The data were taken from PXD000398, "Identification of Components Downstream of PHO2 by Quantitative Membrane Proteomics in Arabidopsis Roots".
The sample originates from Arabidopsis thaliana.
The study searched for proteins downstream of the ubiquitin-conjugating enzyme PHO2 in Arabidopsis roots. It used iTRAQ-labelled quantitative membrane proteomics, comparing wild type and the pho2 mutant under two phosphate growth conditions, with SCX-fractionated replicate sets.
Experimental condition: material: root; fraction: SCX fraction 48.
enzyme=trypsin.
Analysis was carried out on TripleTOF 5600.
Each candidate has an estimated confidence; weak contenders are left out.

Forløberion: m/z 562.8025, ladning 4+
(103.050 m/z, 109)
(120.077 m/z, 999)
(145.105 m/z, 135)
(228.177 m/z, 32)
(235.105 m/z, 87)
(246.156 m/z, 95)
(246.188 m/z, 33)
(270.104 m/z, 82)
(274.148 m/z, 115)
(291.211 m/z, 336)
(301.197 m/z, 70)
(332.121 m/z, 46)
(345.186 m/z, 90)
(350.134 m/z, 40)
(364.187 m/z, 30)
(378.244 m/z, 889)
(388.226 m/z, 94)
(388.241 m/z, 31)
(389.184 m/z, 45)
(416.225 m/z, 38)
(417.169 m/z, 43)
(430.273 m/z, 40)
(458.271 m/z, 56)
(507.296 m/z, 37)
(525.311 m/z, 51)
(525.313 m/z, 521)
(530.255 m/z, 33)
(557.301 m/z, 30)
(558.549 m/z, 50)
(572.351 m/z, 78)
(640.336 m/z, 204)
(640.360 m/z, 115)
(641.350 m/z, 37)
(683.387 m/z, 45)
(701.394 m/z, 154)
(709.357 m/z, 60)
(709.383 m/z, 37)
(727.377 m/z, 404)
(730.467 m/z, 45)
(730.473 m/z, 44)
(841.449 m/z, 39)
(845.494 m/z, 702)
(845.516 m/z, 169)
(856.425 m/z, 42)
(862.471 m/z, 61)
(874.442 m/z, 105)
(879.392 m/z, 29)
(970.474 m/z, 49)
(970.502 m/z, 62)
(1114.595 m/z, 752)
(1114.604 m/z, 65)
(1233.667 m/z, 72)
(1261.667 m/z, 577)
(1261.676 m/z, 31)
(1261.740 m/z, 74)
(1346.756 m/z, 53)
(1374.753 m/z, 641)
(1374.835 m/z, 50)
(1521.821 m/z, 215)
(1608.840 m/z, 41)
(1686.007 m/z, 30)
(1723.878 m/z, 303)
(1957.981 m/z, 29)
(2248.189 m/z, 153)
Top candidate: [iTRAQ4plex]-EALK[iTRAQ4plex]DPGDFLFSDFSK[iTRAQ4plex], secure
Chemical formula: C96[13C]9H158N21[15N]3O30
Precursor error: +0.9 ppm
Share of listed intensity explained: 72%
Neutral mass: 2247.181 Da
Order not fixed by the main ion series: P6-D8
Ion assignments: 235.105 (int(FS)), 246.156 (a1), 274.148 (b1), 291.211 (y1), 332.121 (int(FSD-18)), 345.186 (b2), 350.134 (int(FSD)), 364.187 (y5^2), 378.244 (y2), 430.273 (a3), 458.271 (b3), 507.296 (y3-18), 525.313 (y3), 530.255 (int(PGDFL)), 558.549 (precursor-17^4), 572.351 (int(ALK[iTRAQ4plex]D)), 640.336 (y4), 709.357 (y5-18), 727.377 (y5), 730.473 (b4), 845.494 (b5), 856.425 (y6-18), 874.442 (y6), 970.474 (b15-18^2), 970.502 (y7-17), 1114.595 (b8), 1233.667 (a9), 1261.667 (b9), 1346.756 (a10), 1374.753 (b10), 1521.821 (b11), 1608.840 (b12), 1723.878 (b13), 1957.981 (b15), 2248.189 (precursor)